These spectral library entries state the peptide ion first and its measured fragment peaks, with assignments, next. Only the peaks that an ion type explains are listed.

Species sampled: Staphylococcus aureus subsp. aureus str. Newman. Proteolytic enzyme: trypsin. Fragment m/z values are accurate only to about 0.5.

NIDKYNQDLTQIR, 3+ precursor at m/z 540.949
228.07	5	b(2)
288.27	2	y(2)
416.35	6	y(3)
438.76	3	b(7)++
496.32	9	b(8)++
517.40	19	y(4)
552.85	2	b(9)++
603.43	3	b(10)++
630.52	8	y(5)
688.59	20	y(11)-H2O++
697.41	100	y(11)++
745.51	8	y(6)
754.26	3	y(12)++
991.64	2	b(8)
Estimated confidence: 99%

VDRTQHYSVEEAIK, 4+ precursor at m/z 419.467
130.10	5	y(1)-NH3
147.05	10	y(1)
260.21	6	y(2)
331.23	26	y(3)
405.91	52	b(10)+++
460.29	60	y(4)
461.30	5	y(4) 13C
485.37	10	b(8)-H2O++
494.33	57	b(8)++
526.05	19	y(13)+++
534.86	64	b(9)-H2O++
543.86	100	b(9)++
571.35	14	y(5)-H2O
572.32	17	y(5)-NH3 or a(5)
589.38	15	y(5)
590.34	4	y(5) 13C
608.41	69	b(10)++
672.86	25	b(11)++
708.50	8	b(12)++
Estimated confidence: 99%

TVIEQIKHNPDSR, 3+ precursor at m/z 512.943
173.13	6	a(2)
201.15	3	b(2)
262.12	12	y(2)
363.35	2	y(6)++
446.33	19	y(11)+++
474.26	6	y(4)
483.97	7	y(8)++
532.34	6	b(9)++
538.95	5	y(9)-H2O++
547.91	4	y(9)++
588.24	3	y(5)
603.50	4	y(10)-H2O++
612.48	19	y(10)++
638.49	19	b(11)++
669.01	100	y(11)++
725.43	3	y(6)
Estimated confidence: 99%

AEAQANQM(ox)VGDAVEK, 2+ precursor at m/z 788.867
276.10	8	y(2)
375.28	15	y(3)
400.25	9	b(4)
446.39	19	y(4)
561.33	20	y(5)
567.41	12	b(6)-H2O
618.41	100	y(6)
644.41	24	y(12)-H2O++
688.97	67	y(13)++
717.45	39	y(7)
779.44	85	precursor-H2O++
864.52	36	y(8)
942.53	22	b(9)-NH3
959.46	28	b(9)
974.64	12	y(9)-H2O
975.57	16	y(9)-NH3
992.65	22	y(9)
1106.61	73	y(10)
1107.52	10	y(10) 13C
1131.61	14	b(11)
1177.67	69	y(11)
1185.64	9	b(12)-NH3
1284.74	8	b(13)-NH3
1301.77	15	b(13)
Estimated confidence: 99%

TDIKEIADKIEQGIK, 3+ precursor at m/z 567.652
217.04	5	b(2)
242.19	3	y(2)-H2O
317.19	2	y(3)
344.32	3	y(6)++
408.42	16	y(7)++
428.37	6	y(4)-NH3
445.38	6	y(4)
466.00	5	y(8)++
495.81	100	y(13)+++
501.50	5	y(9)++
534.19	11	y(14)+++
555.73	15	b(10)-H2O++ or b(10)-NH3++
557.96	23	y(10)++
574.43	9	y(5)
613.58	14	y(11)-H2O++
622.59	40	y(11)++
686.65	49	y(12)++
687.52	25	y(6)
688.59	5	y(6) 13C
700.49	5	b(6)
721.51	4	b(13)++
743.18	51	y(13)++
771.57	7	b(7)
778.09	5	b(14)++
815.71	5	y(7)
886.51	9	b(8)
887.63	4	b(8) 13C
930.53	2	y(8)
931.44	2	y(8) 13C
1014.68	2	b(9)
Estimated confidence: 99%